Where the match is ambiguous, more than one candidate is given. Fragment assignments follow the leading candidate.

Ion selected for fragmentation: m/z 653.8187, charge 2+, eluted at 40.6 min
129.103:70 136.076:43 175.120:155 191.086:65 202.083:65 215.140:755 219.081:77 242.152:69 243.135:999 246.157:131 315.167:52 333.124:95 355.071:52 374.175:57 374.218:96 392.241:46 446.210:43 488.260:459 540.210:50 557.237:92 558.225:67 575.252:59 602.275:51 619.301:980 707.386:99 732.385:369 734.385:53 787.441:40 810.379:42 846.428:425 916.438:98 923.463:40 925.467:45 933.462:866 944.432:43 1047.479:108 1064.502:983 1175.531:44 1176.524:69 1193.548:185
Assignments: 175.12 = y1 +R, 246.16 = y2 +A, 374.22 = y3 +Q, 488.26 = y4 +N, 619.30 = y5 +M, 732.39 = y6 +L, 846.43 = y7 +N, 933.46 = y8 +S, 1064.50 = y9 +M, 1193.55 = y10 +Q(deam), 243.14 = b2 +IQ(deam), 374.18 = b3 +M, 575.25 = b5 +SN, 602.28 = y5-NH3, 916.44 = y8-NH3, 1047.48 = y9-NH3, 1175.53 = y10-H2O, 1176.52 = y10-NH3, 557.24 = b5-H2O, 558.23 = b5-NH3, 215.14 = a2, 191.09 = int. MS-CO, 202.08 = int. SN, 219.08 = int. MS, 315.17 = int. SNL, 333.12 = int. MSN, 446.21 = int. MSNL
Putative peptide: IQ(deam)MSNLMNQAR
Chance of being right: 0.99
Protein match: V-type proton ATPase subunit E 1 (ATP6V1E1, P36543)

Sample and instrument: Sample source (organism): Homo sapiens. The digesting enzyme was trypsin. Precursor fragmentation: HCD.